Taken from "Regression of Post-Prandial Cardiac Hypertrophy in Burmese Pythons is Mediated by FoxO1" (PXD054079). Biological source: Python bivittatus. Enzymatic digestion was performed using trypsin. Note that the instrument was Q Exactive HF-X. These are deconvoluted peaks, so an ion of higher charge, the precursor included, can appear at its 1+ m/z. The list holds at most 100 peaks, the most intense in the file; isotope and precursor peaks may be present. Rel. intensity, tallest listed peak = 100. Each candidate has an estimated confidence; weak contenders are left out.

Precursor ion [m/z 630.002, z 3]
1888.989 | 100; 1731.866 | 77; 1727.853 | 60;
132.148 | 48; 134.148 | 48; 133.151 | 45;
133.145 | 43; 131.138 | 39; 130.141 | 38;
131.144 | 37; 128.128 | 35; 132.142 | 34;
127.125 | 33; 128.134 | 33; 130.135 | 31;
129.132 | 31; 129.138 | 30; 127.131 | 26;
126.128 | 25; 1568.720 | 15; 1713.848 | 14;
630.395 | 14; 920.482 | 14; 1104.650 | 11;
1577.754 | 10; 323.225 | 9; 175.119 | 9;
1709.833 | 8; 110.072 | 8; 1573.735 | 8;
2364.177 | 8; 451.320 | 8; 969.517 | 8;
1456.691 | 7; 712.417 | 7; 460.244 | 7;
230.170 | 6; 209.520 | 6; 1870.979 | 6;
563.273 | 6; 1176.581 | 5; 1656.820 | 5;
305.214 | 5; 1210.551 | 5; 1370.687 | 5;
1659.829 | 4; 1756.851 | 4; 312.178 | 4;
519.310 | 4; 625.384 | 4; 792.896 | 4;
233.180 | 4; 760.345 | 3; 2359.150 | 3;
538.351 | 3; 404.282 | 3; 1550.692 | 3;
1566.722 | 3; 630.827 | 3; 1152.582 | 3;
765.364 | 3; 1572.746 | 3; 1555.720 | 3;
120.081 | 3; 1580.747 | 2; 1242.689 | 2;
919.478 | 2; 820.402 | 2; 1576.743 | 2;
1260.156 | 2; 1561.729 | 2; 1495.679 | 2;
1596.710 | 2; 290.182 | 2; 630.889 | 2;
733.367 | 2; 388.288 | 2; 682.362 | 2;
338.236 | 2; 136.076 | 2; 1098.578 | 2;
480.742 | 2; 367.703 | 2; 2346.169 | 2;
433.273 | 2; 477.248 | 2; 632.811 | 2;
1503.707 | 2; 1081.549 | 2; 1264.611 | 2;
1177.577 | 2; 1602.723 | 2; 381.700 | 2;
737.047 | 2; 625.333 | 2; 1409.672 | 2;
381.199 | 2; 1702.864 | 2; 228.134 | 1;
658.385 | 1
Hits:
1. (+304.21)-VDREDGAESSSK(+304.21) (confidence 0.90)
PTMs: a TMTpro tag on the N-terminus and a TMTpro tag on K12; Elemental formula: C65[13C]14H132N18[15N]4O30; Monoisotopic mass: 1886.9831 Da; From protein: Small G protein signaling modulator 3 (SGSM3, A0A9F2NG63); Protein positions: 50-61; Residues the ladder does not order: R3-D5, G6-E8
Peak annotations:
126.13: tag reporter
127.13: tag reporter
127.13: tag reporter
128.13: tag reporter
128.13: tag reporter
129.13: tag reporter
129.14: tag reporter
130.14: tag reporter
130.14: tag reporter
131.14: tag reporter
131.14: tag reporter
132.14: tag reporter
132.15: tag reporter
133.15: tag reporter
133.15: tag reporter
134.15: tag reporter
305.21: whole tag
404.28: b1
451.32: y1
460.24: b5 2+
519.31: b2
538.35: y2
625.38: y3
658.39: b3-NH3
712.42: y4
919.48: b5
969.52: y7
1176.58: b8
1177.58: b8 isotope